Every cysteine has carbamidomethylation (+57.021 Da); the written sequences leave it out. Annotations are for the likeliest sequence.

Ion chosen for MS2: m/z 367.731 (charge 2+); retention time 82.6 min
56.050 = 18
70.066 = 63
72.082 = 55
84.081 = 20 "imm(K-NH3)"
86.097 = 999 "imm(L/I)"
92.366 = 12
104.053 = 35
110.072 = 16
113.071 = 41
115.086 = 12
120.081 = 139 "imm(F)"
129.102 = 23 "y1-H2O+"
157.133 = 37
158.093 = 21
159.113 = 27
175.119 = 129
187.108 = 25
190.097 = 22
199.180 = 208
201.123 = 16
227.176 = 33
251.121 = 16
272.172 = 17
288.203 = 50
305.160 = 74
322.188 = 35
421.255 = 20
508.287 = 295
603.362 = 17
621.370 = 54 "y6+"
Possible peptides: {"IFAAGKK": 0.60}
Observed mass: 733.447 Da

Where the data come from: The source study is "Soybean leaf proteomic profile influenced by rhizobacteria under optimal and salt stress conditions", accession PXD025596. The biological source of the sample is Glycine max. Conditions of this sample: material: leaf; setting: growth chamber, vermiculite; time: 28 days after planting. The proteins were cleaved with trypsin. The spectra were recorded on Q Exactive HF.